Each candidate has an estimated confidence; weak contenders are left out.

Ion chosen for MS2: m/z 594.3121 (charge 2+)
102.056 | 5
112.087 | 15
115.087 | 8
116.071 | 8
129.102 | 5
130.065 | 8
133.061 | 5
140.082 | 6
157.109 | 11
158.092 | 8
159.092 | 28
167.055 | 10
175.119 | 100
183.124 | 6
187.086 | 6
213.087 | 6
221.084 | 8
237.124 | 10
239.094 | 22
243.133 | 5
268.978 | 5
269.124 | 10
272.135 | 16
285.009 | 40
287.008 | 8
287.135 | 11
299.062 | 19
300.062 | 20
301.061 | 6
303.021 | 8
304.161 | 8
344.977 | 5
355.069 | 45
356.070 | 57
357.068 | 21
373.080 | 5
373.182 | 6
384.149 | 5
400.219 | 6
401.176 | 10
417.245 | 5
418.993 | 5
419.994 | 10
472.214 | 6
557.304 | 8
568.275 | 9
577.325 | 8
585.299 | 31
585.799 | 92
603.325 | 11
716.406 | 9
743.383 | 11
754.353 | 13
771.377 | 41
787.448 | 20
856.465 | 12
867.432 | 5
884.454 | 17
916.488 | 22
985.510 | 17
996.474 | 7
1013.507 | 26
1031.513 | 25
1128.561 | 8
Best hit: RDEALWIER
Est. probability: 99%
Mods: none | Molecular formula: C52H82N16O16 | Calculated monoisotopic mass: 1186.6095 Da | Mass error: +0.1 ppm | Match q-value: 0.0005 | Neutral mass: 1186.610 Da
Annotation:
175.119 → y1
304.161 → y2
417.245 → y3
603.325 → y4
716.406 → y5
787.448 → y6
916.488 → y7
1031.513 → y8
272.135 → b2
401.176 → b3
472.214 → b4
585.299 → b5
771.377 → b6
884.454 → b7
1013.507 → b8
157.109 → y1-H2O
158.092 → y1-NH3
287.135 → y2-NH3
400.219 → y3-NH3
384.149 → b3-NH3
568.275 → b5-NH3
754.353 → b6-NH3
867.432 → b7-NH3
996.474 → b8-NH3
373.182 → a3
557.304 → a5
743.383 → a6
856.465 → a7
985.510 → a8
585.799 → precursor-NH3^2
243.133 → int(IE)
102.056 → imm. E
112.087 → imm. R-NH3
159.092 → imm. W

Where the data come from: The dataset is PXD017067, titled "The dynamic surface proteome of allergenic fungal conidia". The study profiles surface-exposed and secreted proteins of allergenic fungal conidia by trypsin shaving, comparing the Aspergillus fumigatus surface proteome across growth temperatures and germination stages, and extends the comparison to Alternaria alternata, Penicillium rubens and Cladosporium herbarum. Peptides were produced with trypsin as the protease. The mass spectrometer was Q Exactive.